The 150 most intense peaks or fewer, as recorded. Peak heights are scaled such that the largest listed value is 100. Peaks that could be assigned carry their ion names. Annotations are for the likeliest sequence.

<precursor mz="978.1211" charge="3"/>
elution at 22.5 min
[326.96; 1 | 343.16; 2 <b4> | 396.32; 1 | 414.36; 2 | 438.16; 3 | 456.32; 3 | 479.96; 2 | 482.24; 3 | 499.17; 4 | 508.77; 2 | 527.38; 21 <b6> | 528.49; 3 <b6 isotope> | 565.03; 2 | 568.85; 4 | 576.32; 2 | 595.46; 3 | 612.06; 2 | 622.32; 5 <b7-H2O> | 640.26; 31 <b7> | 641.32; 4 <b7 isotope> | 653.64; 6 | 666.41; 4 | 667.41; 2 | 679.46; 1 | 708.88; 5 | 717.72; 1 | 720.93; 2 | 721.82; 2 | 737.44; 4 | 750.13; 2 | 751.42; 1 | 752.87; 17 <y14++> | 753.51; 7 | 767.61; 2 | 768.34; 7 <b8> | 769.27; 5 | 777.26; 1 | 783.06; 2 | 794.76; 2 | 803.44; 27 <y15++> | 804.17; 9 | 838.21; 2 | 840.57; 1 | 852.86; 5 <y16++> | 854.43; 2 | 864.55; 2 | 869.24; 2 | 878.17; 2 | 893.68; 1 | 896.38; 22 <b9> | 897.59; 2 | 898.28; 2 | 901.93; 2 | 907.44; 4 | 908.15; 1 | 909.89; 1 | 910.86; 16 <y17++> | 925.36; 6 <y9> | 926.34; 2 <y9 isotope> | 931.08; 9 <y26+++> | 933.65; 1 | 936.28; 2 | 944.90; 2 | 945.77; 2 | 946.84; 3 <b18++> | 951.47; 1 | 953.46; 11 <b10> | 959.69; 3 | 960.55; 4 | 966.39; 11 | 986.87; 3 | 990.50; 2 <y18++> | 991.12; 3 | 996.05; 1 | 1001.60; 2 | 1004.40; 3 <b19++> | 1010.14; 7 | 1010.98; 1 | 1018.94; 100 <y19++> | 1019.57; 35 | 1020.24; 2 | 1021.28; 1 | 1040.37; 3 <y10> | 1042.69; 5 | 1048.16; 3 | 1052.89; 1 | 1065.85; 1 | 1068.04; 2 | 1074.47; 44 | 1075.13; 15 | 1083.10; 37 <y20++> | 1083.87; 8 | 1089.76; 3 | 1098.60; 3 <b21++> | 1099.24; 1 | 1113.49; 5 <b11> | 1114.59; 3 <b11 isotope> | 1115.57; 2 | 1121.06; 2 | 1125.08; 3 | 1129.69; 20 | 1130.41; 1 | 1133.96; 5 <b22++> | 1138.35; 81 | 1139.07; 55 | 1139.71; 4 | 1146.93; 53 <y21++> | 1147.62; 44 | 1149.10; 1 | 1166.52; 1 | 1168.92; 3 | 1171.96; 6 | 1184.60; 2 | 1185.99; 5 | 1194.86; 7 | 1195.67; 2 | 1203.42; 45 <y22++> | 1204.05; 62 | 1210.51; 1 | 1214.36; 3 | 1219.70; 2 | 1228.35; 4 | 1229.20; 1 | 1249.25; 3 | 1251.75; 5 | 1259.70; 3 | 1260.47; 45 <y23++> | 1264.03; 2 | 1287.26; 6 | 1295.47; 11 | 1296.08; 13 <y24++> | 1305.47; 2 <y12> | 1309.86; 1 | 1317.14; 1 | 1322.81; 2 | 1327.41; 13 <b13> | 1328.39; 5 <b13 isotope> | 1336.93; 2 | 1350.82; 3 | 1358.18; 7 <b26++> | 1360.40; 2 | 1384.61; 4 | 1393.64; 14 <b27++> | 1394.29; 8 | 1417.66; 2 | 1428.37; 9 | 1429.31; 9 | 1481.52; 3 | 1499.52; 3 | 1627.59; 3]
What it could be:
* AAAEALIQQGC[+57.0215]DVTAQHQDSTATM[+15.9949]EAAK, confident
Mods: carbamidomethylation on C11 and oxidation on M24 | Elemental formula: C118H194N36O47S2 | Precursor mass error: +2.6 ppm | Share of listed intensity explained: 45% | Backbone bonds with an ion: 19 of 27 | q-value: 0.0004 | Species: Acetobacterium wieringae | Residues the ladder does not order: A3-E4, A15-Q16, H17-Q18, S20-T21, T23-A26

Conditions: Species listed for the study: Acetobacterium wieringae and Anaerotignum neopropionicum DSM 3847. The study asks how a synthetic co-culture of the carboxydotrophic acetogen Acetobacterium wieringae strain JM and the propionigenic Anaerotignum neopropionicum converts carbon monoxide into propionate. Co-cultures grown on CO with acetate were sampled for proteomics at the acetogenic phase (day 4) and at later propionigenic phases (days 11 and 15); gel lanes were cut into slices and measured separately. Sample conditions: strain: Acetobacterium wieringae strain JM + Anaerotignum neopropionicum DSM 3847; material: cell pellet; treatment: carbon monoxide with 20 mM acetate; medium: basal medium with 1 mM formate, 0.1 g/L yeast extract, 20 mM acetate, CO/N2/CO2 (50:30:20) headspace; time: day 4; extract: SDS lysate, in-gel trypsin digest; fraction: gel slice 2. Protease for the digest: trypsin. The instrument was LTQ Orbitrap, and the fragmentation method was CID. MS2 resolution: low (0.5 m/z tolerance).